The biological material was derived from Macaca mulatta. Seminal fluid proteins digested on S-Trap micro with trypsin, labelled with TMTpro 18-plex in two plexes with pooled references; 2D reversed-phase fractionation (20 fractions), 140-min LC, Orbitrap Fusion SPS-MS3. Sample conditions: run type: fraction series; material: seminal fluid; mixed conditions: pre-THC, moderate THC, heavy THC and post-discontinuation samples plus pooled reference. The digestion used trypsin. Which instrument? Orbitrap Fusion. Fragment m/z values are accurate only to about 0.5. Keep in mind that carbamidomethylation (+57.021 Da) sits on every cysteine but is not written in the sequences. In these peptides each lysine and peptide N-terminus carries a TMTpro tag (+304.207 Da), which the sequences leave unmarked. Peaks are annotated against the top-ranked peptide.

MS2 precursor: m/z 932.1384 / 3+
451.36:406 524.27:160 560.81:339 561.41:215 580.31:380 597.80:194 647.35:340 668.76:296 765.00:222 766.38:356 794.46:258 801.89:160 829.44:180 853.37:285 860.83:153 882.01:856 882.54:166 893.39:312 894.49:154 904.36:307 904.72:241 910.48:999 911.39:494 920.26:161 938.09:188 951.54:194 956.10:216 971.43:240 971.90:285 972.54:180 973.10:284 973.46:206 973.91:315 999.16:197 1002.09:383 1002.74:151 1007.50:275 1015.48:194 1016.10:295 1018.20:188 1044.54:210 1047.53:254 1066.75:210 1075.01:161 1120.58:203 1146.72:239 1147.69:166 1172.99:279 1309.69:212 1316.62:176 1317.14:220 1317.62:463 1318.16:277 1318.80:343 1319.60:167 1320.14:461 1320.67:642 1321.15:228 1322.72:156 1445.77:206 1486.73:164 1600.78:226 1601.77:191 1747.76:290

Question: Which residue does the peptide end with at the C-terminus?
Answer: K = lysine.

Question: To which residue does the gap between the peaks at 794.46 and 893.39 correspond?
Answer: The separation is 98.93, consistent with valine (V) at residue mass 99.07.

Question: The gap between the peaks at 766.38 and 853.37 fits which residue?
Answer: The spacing comes out at 86.99. That corresponds to serine (S), residue mass 87.03.

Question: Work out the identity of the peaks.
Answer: 451.36 [y1]; 580.31 [y2]; 766.38 [y3]; 853.37 [y4]; 910.48 [y5]; 1047.53 [y6]; 524.27 [y6²⁺]; 597.80 [y7²⁺]; 1309.69 [y8]; 951.54 [y13²⁺]; 1075.01 [y15²⁺]; 647.35 [b3]; 794.46 [b4]; 893.39 [b5]; 1007.50 [b6]; 1120.58 [b7]; 560.81 [b7²⁺]; 1322.72 [b9]; 1600.78 [b11]; 1747.76 [b12]; 971.90 [b14²⁺]; 1015.48 [b15²⁺]; 1172.99 [b17²⁺]; 911.39 [y5 M+1]; 1601.77 [b11 M+1]

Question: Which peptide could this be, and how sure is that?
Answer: NLDFVNLMAYDFHGSWEK
Certainty: 0.99

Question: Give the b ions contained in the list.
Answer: b3, b4, b5, b6, b7, b9, b11, b12, b14, b15 and b17.

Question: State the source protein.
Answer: Chitotriosidase-1 (CHIT1, F7E1Y2), residues 218 to 235 (shared; other genes: 1).